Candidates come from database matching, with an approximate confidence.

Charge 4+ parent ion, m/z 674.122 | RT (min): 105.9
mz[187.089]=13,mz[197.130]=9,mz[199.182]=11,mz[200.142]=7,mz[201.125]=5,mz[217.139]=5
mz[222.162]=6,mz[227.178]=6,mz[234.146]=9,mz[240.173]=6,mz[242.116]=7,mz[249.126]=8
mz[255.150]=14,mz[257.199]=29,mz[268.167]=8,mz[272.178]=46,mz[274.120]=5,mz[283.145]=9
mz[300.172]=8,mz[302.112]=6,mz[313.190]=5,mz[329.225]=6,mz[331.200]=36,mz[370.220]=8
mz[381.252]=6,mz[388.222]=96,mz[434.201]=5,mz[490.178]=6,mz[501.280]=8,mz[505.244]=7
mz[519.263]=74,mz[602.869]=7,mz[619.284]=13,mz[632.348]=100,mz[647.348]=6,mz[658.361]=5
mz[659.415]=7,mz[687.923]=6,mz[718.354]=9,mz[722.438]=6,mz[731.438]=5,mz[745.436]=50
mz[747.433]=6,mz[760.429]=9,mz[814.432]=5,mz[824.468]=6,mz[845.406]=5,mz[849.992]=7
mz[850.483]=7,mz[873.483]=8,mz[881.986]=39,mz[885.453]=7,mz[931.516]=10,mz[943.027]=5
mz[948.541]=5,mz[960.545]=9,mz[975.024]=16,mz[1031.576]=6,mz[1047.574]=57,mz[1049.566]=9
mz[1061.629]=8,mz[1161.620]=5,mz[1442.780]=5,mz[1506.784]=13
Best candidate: KKPVALLM(+15.99)HGLLGSADDWLLMGPSK
How sure: 0.99
Could also be: n/a
Molecular formula: C122H201N31O33S2; Calculated mass: 2692.4445 Da; Bond coverage: 13 of 24; Precursor neutral mass: 2692.459 Da; Order taken from the database: P3-L11, A15-D16, S24-K25
Peak assignments: int(PV) 197.130, int(LL-CO) 199.182, int(LL) 227.178, y(2) 234.146, b(2)-NH3 240.173, int(GPS) 242.116, b(2) 257.199, int(PVA) 268.167, int(WL-CO) 272.178, int(WL) 300.172, y(3)-H2O 313.190, y(3) 331.200, int(PVAL) 381.252, y(4) 388.222, y(5) 519.263, b(11) 2+ 602.869, y(6) 632.348, b(12) 2+ 659.415, b(13) 2+ 687.923, b(14)-H2O 2+ 722.438, b(14) 2+ 731.438, y(7) 745.436, b(16) 2+ 824.468, b(17) 2+ 881.986, y(8) 931.516, b(18) 2+ 975.024, b(19) 2+ 1031.576, y(22)-H2O 2+ 1161.620

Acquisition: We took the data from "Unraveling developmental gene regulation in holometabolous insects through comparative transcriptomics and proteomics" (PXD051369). The sample material stems from Bombyx mori. Sample conditions: material: whole animal; time: egg, freshly laid (white); stage: egg. Digestion protease: trypsin. Acquired on Orbitrap Exploris 480 with HCD.